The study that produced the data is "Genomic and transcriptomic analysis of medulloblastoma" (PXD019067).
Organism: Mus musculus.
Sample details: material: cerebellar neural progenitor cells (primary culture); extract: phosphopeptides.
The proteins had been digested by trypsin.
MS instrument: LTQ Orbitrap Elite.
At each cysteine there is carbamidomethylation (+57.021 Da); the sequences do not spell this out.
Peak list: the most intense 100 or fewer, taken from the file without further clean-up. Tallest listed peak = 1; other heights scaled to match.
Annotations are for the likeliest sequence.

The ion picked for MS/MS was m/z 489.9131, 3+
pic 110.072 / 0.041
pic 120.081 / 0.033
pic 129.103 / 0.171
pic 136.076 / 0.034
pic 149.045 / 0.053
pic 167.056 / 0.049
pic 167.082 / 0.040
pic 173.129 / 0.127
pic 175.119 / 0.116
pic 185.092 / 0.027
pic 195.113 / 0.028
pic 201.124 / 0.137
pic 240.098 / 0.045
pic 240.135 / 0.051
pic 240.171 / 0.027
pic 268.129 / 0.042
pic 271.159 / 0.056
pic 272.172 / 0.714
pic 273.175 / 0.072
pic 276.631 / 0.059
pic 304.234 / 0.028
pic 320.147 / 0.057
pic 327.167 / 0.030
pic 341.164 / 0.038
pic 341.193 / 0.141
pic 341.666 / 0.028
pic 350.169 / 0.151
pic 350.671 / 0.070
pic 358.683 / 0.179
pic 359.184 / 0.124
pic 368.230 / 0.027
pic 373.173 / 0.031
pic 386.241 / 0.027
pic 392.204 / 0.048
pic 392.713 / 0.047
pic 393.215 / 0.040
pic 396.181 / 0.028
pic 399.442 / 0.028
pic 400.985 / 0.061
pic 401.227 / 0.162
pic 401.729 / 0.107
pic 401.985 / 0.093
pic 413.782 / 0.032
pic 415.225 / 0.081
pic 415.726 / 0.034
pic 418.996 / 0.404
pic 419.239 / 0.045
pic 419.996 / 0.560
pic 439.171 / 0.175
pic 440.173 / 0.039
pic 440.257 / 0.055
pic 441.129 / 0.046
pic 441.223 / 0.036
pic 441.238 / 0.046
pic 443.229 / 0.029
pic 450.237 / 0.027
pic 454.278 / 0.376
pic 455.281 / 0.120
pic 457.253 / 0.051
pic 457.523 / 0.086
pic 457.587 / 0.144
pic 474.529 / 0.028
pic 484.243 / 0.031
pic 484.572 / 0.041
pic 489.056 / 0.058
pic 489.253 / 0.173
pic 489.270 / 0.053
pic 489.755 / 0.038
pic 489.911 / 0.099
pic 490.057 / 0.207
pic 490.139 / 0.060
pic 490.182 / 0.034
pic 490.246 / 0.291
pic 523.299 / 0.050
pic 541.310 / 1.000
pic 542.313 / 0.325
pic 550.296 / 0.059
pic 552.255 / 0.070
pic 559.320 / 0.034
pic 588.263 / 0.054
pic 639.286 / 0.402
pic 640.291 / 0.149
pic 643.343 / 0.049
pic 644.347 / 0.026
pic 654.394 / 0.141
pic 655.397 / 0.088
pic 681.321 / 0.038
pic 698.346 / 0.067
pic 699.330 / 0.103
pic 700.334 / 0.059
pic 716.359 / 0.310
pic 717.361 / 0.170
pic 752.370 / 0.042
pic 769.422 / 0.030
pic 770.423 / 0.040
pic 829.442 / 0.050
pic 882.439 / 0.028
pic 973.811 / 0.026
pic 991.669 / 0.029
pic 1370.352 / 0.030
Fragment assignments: 175.119 = y1 +R | 272.172 = y2 +P | 439.171 = y3 +S(+79.97) | 552.255 = y4 +I | 276.631 = y4^2 | 639.286 = y5 +S | 320.147 = y5^2 | 752.370 = y6 +I | 129.103 = b2^2 +KK | 386.241 = b3 +E | 716.359 = b6 +QSD | 358.683 = b6^2 | 829.442 = b7 +I | 415.225 = b7^2 | 341.193 = y3-H3PO4 | 454.278 = y4-H3PO4 | 541.310 = y5-H3PO4 | 271.159 = y5-H3PO4^2 | 654.394 = y6-H3PO4 | 769.422 = y7-H3PO4 | 240.171 = b2-NH3 | 368.230 = b3-H2O | 698.346 = b6-H2O | 699.330 = b6-NH3 | 350.169 = b6-NH3^2 | 457.253 = precursor-H3PO4^3 | 489.911 = precursor^3 | 173.129 = int(IS-CO) | 201.124 = int(IS) | 273.175 = y2 M+1 | 350.671 = b6-NH3^2 M+1 | 359.184 = b6^2 M+1 | 415.726 = b7^2 M+1 | 440.173 = y3 M+1 | 455.281 = y4-H3PO4 M+1 | 542.313 = y5-H3PO4 M+1 | 640.291 = y5 M+1 | 655.397 = y6-H3PO4 M+1 | 700.334 = b6-NH3 M+1 | 717.361 = b6 M+1
Candidate peptides:
- KKEQSDISIS(+79.97)PR [99%]
PTMs: phosphorylation on S10; Molecular formula: C58H103N18O24P; Theoretical neutral mass: 1466.7130 Da; Mass error: +3.0 ppm; Matched intensity: 60%; Backbone bonds with an ion: 8 of 11; Source protein: Arginine/serine-rich coiled-coil protein 2 (Rsrc2, S4R2L4); Residues: 23-34; Observed mass: 1466.717 Da; Order not fixed by the main ion series: Q4-D6